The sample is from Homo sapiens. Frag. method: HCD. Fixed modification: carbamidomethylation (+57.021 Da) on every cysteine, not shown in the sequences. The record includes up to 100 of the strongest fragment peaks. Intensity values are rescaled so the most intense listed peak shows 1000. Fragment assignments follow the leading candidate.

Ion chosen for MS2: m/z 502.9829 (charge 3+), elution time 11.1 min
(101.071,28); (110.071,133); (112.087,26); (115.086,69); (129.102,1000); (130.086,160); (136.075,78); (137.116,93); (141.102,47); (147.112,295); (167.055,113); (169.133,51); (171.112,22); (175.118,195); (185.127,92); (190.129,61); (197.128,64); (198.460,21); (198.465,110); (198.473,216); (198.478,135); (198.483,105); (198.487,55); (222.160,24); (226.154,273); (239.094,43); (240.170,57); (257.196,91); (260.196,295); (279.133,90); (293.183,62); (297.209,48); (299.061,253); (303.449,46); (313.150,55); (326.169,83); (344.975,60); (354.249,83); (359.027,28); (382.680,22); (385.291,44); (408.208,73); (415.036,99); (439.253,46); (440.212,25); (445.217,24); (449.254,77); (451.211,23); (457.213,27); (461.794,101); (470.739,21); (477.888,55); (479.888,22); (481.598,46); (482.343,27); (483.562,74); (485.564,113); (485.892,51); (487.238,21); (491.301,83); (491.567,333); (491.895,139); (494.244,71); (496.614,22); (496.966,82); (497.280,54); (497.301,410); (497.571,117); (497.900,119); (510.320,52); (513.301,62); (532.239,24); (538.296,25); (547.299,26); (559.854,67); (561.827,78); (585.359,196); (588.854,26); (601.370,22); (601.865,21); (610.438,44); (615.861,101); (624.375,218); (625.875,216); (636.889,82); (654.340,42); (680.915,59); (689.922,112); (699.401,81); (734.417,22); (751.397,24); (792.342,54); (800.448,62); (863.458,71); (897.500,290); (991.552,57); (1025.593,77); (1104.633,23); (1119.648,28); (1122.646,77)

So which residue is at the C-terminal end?
Residue: lysine (K).

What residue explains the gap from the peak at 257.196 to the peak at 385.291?
Difference 128.095, in line with lysine (K) (residue mass 128.095).

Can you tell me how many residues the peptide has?
Peptide length = 13 residues.

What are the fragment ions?
147.112 = y(1) +K, 260.196 = y(2) +I, 585.359 = y(5) +PVE, 293.183 = y(5) 2+, 699.401 = y(6) +N, 800.448 = y(7) +T, 897.500 = y(8) +P, 449.254 = y(8) 2+, 1025.593 = y(9) +K, 513.301 = y(9) 2+, 1122.646 = y(10) +P, 561.827 = y(10) 2+, 625.875 = y(11) 2+ +K, 689.922 = y(12) 2+ +K, 257.196 = b(2) +KK, 129.102 = b(2) 2+, 385.291 = b(3) +K, 482.343 = b(4) +P, 610.438 = b(5) +K, 354.249 = b(6) 2+ +P, 461.794 = b(8) 2+ +TN, 510.320 = b(9) 2+ +P, 559.854 = b(10) 2+ +V, 624.375 = b(11) 2+ +E, 680.915 = b(12) 2+ +I, 130.086 = y(1)-NH3, 1104.633 = y(10)-H2O, 240.170 = b(2)-NH3, 297.209 = b(5)-NH3 2+, 615.861 = b(11)-NH3 2+, 169.133 = internal PV-CO, 197.128 = internal PV, 226.154 = internal KP, 313.150 = internal PTN, 326.169 = internal PVE, 439.253 = internal PVEI, 440.212 = internal NPVE, 538.296 = internal PKPTN

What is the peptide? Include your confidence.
{"KKKPKPTNPVEIK": "99%"}

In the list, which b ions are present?
b2, b3, b4, b5, b6, b8, b9, b10, b11 and b12.

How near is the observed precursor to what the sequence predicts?
Error in ppm: -1.6 (calculated m/z 502.9837).

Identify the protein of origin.
MYND-type zinc finger-containing chromatin reader ZMYND8 (ZMYND8, Q9ULU4), residues 633 to 645.

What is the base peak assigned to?
m/z 129.102 = b(2) 2+; the first 2 residues (KK), charge 2+.